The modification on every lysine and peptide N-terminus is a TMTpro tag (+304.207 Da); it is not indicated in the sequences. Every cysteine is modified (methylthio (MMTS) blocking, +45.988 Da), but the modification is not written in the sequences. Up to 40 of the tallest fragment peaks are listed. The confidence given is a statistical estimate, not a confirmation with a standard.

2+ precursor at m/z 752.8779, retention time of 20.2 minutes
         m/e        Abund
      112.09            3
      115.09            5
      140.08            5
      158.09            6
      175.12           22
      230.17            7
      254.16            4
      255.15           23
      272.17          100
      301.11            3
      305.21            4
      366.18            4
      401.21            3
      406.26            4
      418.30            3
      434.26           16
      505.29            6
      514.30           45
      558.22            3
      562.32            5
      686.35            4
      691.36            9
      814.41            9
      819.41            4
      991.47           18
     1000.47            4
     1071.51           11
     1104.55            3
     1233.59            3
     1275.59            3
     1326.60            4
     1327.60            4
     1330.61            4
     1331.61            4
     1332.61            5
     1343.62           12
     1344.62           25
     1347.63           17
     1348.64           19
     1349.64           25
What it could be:
1. EAGEQGDIEPR (confidence 99%)
Mods: only the fixed ones; Calculated monoisotopic mass: 1503.7490 Da; Precursor error: -5.1 ppm; Matched intensity: 67%; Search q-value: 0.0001; Protein: Ras GTPase-activating protein-binding protein 1 (G3BP1, Q13283); Organism: Homo sapiens
Marked peaks: R-NH3 immonium = 112.09, y1-NH3 = 158.09, y1 = 175.12, y2-H2O = 254.16, y2-NH3 = 255.15, y2 = 272.17, int(QGD) = 301.11, tag ion = 305.21, y3 = 401.21, a1 = 406.26, b1 = 434.26, b2 = 505.29, y4 = 514.30, b3 = 562.32, y6 = 686.35, b4 = 691.36, y7 = 814.41, b5 = 819.41, b7 = 991.47, y9 = 1000.47, y10 = 1071.51, b8 = 1104.55, b9 = 1233.59

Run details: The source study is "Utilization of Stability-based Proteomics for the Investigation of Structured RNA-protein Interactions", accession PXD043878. This one is from Homo sapiens. Sample details: strain: LNCaP; material: nuclear lysate. Proteins were proteolysed with trypsin. Peptides were fragmented with HCD and the spectra were recorded on Orbitrap Exploris 480.